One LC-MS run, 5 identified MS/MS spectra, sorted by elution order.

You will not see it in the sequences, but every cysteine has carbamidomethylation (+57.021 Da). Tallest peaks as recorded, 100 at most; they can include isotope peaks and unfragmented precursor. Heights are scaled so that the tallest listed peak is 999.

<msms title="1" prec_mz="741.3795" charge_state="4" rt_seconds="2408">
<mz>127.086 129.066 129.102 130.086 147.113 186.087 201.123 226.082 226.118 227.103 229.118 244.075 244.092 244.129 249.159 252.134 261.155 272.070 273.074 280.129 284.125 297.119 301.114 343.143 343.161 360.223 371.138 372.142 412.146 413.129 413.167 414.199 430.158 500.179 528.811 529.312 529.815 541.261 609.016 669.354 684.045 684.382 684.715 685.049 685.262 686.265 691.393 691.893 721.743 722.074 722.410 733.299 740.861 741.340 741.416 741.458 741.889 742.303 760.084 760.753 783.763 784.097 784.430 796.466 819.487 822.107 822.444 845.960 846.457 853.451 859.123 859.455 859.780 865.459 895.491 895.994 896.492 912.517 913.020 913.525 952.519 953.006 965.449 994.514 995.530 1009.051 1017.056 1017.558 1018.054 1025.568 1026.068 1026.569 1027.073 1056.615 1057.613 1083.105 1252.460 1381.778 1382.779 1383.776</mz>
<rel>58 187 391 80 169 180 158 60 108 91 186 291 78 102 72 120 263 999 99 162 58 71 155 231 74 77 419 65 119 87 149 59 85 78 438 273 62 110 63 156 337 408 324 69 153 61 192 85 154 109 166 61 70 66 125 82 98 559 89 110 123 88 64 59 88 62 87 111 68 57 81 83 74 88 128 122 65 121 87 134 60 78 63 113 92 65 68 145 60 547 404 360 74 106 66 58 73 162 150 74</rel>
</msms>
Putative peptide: (pyro)-QCVENADLPEGEKKPIDQRLEGIVNK (secure, 99%)
Error: +0.8 ppm
Matched intensity: 73%
Source protein: 26S proteasome non-ATPase regulatory subunit 1 (PSMD1, Q99460)
Taxon: Homo sapiens
Stretches of unproven order: Q1-C2, P9-E10, G11-E12, P15-D17, Q18-I23
Peak assignments:
y1-H2O 129.102
y1-NH3 130.086
y1 147.113
int. NA 186.087
int. VE-CO 201.123
int. EN-H2O 226.082
int. PE 227.103
int. VE 229.118
a2 244.075
int. EN 244.092
y2-NH3 244.129
y2 261.155
b2 272.070
b2 isotope 273.074
int. PEG 284.125
int. NAD 301.114
a3 343.143
int. VEN 343.161
y3 360.223
b3 371.138
b3 isotope 372.142
int. PEGE 413.167
int. VENA 414.199
int. ENAD 430.158
b4 500.179
y9++ 528.811
y9++ isotope 529.312
y9++ 2nd isotope 529.815
int. PEGEK 541.261
int. PEGEKK 669.354
y18+++ 684.045
y18+++ isotope 684.382
y18+++ 2nd isotope 684.715
y18+++ 3rd isotope 685.049
b6 685.262
b6 isotope 686.265
y12++ 691.393
y12++ isotope 691.893
y19+++ 721.743
y19+++ isotope 722.074
y19+++ 2nd isotope 722.410
y20+++ 760.084
y21+++ 783.763
y21+++ isotope 784.097
y21+++ 2nd isotope 784.430
y14++ 819.487
y16++ 912.517
y16++ isotope 913.020
y16++ 2nd isotope 913.525
y18-NH3++ 1017.056
y18-NH3++ isotope 1017.558
y18-NH3++ 2nd isotope 1018.054
y18++ 1025.568
y18++ isotope 1026.068
y18++ 2nd isotope 1026.569
y18++ 3rd isotope 1027.073
y9 1056.615
y9 isotope 1057.613
y12 1381.778
y12 isotope 1382.779
y12 2nd isotope 1383.776

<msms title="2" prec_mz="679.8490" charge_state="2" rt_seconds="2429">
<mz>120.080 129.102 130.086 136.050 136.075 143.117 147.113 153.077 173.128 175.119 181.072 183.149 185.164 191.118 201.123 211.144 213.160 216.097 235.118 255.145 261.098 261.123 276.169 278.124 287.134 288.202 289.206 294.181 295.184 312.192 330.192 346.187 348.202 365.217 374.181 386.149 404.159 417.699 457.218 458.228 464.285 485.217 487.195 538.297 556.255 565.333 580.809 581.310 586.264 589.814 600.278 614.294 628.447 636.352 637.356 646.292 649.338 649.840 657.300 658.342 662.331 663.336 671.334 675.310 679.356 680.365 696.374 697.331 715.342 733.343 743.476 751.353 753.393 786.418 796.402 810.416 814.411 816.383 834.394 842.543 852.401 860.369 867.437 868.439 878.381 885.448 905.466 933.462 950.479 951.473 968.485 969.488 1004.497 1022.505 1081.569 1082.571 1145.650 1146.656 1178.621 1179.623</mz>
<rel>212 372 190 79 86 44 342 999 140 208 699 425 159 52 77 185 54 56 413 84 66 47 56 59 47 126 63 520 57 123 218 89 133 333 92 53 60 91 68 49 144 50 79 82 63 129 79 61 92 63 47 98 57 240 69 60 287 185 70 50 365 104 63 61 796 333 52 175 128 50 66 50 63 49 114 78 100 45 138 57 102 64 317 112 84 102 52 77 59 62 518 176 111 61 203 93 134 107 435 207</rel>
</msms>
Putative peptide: (carb)-HPLTGGGMTVAFK (secure, 99%)
Error: +1.6 ppm
Matched intensity: 51%
Source protein: Squalene monooxygenase (SQLE, Q14534)
Taxon: Homo sapiens
Stretches of unproven order: none
Peak assignments:
Imm-F 120.080
y1-H2O 129.102
y1-NH3 130.086
y1 147.113
a1 153.077
int. TV-CO 173.128
b1 181.072
int. PL-CO 183.149
int. TV 201.123
int. PL 211.144
int. TGG 216.097
y2-H2O 276.169
b2 278.124
y2 294.181
y2 isotope 295.184
int. PLT 312.192
y3 365.217
y4 464.285
y5 565.333
y12-H2O++ 580.809
y12-H2O++ isotope 581.310
y12++ 589.814
precursor-NH3++ 671.334
y6 696.374
y7 753.393
y8 810.416
y9 867.437
y9 isotope 868.439
y10-H2O 950.479
y10 968.485
y10 isotope 969.488
y11 1081.569
y11 isotope 1082.571
y12 1178.621
y12 isotope 1179.623

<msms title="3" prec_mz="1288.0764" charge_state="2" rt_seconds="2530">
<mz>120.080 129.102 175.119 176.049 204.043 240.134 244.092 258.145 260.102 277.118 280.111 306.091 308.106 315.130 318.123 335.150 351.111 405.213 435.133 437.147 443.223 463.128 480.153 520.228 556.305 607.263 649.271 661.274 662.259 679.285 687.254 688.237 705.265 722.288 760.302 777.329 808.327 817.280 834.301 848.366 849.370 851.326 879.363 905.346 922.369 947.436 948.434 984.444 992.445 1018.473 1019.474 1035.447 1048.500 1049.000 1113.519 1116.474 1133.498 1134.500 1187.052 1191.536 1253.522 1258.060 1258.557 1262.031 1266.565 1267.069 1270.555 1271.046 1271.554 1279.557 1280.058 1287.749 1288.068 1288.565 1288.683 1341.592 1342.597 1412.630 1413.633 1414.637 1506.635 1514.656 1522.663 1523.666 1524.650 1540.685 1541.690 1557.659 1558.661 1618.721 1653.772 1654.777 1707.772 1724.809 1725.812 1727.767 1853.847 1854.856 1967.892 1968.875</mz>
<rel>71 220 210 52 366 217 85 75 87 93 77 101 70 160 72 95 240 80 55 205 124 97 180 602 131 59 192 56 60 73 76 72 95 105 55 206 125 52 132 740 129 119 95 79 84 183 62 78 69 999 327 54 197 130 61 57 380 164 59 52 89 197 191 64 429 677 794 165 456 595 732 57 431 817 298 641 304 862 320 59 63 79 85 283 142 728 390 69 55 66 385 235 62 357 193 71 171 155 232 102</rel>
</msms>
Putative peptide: (carb)-CFEKNEAIQAAHDAVAQEGQCR (secure, 99%)
Error: +1.7 ppm
Matched intensity: 79%
Source protein: Ubiquitin carboxyl-terminal hydrolase isozyme L1 (UCHL1, P09936)
Taxon: Homo sapiens
Stretches of unproven order: G19-Q20
Peak assignments:
Imm-F 120.080
y1 175.119
a1 176.049
b1 204.043
int. EK-H2O 240.134
int. NE 244.092
int. EK 258.145
int. FE 277.118
int. NEA 315.130
y2-NH3 318.123
y2 335.150
b2 351.111
int. FEK 405.213
int. KNEA 443.223
b3 480.153
y4 520.228
y5 649.271
b5-NH3 705.265
b5 722.288
y6-NH3 760.302
y6 777.329
b6-NH3 834.301
y7 848.366
y7 isotope 849.370
b6 851.326
b7-NH3 905.346
b7 922.369
y8 947.436
y8 isotope 948.434
y18++ 984.444
y9 1018.473
y9 isotope 1019.474
b8 1035.447
y19++ 1048.500
y19++ isotope 1049.000
y10-NH3 1116.474
y10 1133.498
y10 isotope 1134.500
y11-NH3 1253.522
y11 1270.555
y11 isotope 1271.554
precursor-NH3++ 1279.557
precursor-NH3++ isotope 1280.058
precursor++ 1288.068
precursor++ isotope 1288.565
y12 1341.592
y12 isotope 1342.597
y13 1412.630
y13 isotope 1413.633
y13 2nd isotope 1414.637
y14-NH3 1523.666
y14 1540.685
y14 isotope 1541.690
b13 1557.659
b13 isotope 1558.661
y15 1653.772
y15 isotope 1654.777
y16-NH3 1707.772
y16 1724.809
y16 isotope 1725.812
b15 1727.767
y17 1853.847
y17 isotope 1854.856
y18 1967.892

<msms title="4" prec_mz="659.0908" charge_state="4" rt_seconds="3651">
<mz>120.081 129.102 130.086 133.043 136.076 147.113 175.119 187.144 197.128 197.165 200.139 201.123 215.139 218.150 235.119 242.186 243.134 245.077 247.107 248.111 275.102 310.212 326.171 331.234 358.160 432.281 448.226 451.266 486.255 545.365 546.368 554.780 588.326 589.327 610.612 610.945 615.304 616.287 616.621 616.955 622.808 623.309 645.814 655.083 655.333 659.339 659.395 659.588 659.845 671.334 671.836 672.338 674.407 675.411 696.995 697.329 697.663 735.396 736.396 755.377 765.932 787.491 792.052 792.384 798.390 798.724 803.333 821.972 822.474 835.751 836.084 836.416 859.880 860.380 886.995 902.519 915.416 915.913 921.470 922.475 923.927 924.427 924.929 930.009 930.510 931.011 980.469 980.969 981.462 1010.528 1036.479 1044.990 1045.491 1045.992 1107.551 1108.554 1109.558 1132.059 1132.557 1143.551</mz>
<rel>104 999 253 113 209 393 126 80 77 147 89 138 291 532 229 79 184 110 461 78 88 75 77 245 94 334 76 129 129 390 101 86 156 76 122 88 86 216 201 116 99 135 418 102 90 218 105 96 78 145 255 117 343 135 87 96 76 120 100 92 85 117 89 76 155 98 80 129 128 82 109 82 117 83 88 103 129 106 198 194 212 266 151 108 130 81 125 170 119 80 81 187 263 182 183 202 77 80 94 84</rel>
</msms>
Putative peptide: KLEDECSELKRDIDDLELTLAK (secure, 99%)
Error: +2.9 ppm
Matched intensity: 61%
Source protein: Myosin-7 (MYH7, P12883)
Taxon: Homo sapiens
Stretches of unproven order: S7-E8, L9-D14
Peak assignments:
y1-H2O 129.102
y1-NH3 130.086
Imm-C(cam) 133.043
y1 147.113
int. LT-CO 187.144
int. LT-H2O 197.128
y2-H2O 200.139
y2-NH3 201.123
int. LT 215.139
y2 218.150
b4-NH3++ 235.119
b2 242.186
int. LE 243.134
int. ED 245.077
y3 331.234
int. LED 358.160
y4 432.281
b4 486.255
y5 545.365
y5 isotope 546.368
b5 615.304
b15+++ 616.287
b15+++ isotope 616.621
b15+++ 2nd isotope 616.955
y6 674.407
y6 isotope 675.411
b17+++ 696.995
b17+++ isotope 697.329
b17+++ 2nd isotope 697.663
y7 787.491
y14++ 821.972
y14++ isotope 822.474
y21+++ 835.751
y21+++ isotope 836.084
y21+++ 2nd isotope 836.416
y8 902.519
b15-NH3++ 915.416
b15-NH3++ isotope 915.913
b15++ 923.927
b15++ isotope 924.427
b15++ 2nd isotope 924.929
y16++ 930.009
y16++ isotope 930.510
y16++ 2nd isotope 931.011
b16++ 980.469
b16++ isotope 980.969
b16++ 2nd isotope 981.462
b17-NH3++ 1036.479
b17++ 1044.990
b17++ isotope 1045.491
b17++ 2nd isotope 1045.992
y19++ 1132.059
y19++ isotope 1132.557
b19-NH3++ 1143.551

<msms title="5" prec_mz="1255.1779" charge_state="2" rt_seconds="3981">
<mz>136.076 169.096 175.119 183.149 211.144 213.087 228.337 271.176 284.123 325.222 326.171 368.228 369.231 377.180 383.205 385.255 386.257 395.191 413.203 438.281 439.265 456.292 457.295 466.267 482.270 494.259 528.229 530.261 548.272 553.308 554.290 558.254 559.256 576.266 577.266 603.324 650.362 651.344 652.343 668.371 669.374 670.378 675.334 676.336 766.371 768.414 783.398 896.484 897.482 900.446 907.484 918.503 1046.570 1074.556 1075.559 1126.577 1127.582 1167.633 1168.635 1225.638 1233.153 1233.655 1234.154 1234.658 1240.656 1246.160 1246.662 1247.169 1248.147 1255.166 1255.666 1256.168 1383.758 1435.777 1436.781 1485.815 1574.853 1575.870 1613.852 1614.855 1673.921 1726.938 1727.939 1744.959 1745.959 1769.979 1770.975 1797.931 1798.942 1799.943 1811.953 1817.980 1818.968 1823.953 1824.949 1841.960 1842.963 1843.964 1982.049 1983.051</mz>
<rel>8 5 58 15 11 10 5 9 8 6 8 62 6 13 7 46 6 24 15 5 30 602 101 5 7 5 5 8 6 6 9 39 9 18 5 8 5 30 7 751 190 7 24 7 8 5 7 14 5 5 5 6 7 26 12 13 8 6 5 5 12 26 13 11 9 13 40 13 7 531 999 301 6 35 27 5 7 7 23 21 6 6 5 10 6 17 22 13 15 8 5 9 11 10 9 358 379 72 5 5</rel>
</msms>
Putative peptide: (pyro)-QLTSYVGSVRPLVTELDPDAPIR (secure, 99%)
Error: +7.5 ppm
Matched intensity: 94%
Source protein: Nuclear pore complex protein Nup107 (NUP107, P57740)
Taxon: Homo sapiens
Stretches of unproven order: Q1-T3, G7-R10, P11-V13, T14-E15, P18-D19, P21-I22
Peak assignments:
Imm-Y 136.076
int. AP 169.096
y1 175.119
int. PL-CO 183.149
int. PL 211.144
int. DP 213.087
y2-NH3 271.176
int. PDA 284.123
b3 326.171
y3-NH3 368.228
y3-NH3 isotope 369.231
y3 385.255
y3 isotope 386.257
b4-H2O 395.191
b4 413.203
y4-H2O 438.281
y4-NH3 439.265
y4 456.292
y4 isotope 457.295
int. PDAPI 494.259
a5 548.272
y5-H2O 553.308
y5-NH3 554.290
b5-H2O 558.254
b5-H2O isotope 559.256
b5 576.266
b5 isotope 577.266
y6-H2O 650.362
y6-NH3 651.344
y6-NH3 isotope 652.343
y6 668.371
y6 isotope 669.374
y6 2nd isotope 670.378
b6 675.334
b6 isotope 676.336
y7-NH3 766.371
y7 783.398
y8 896.484
y8 isotope 897.482
b9-H2O 900.446
b10 1074.556
b10 isotope 1075.559
y10 1126.577
y10 isotope 1127.582
precursor-H2O++ 1246.160
precursor-NH3++ 1246.662
precursor-NH3++ isotope 1247.169
precursor++ 1255.166
precursor++ isotope 1255.666
precursor++ 2nd isotope 1256.168
b13 1383.758
y13 1435.777
y13 isotope 1436.781
y14-NH3 1574.853
y14-NH3 isotope 1575.870
b15 1613.852
b15 isotope 1614.855
y15-NH3 1673.921
b16 1726.938
b16 isotope 1727.939
y17-NH3 1817.980
b17-H2O 1823.953
b17-H2O isotope 1824.949
b17 1841.960
b17 isotope 1842.963
b17 2nd isotope 1843.964

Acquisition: The sample analysed here came from Homo sapiens. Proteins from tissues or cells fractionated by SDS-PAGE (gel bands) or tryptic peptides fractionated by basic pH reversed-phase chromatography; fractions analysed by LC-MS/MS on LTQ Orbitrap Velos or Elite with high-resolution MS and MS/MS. Sample conditions: clinical group: histologically normal; time: fetal; material: testis; extract: basic reversed-phase peptide fractionation; method: basic reversed-phase fractionation, LTQ Orbitrap Elite; fraction: 25. The proteins underwent trypsin digestion. The data were collected using HCD fragmentation.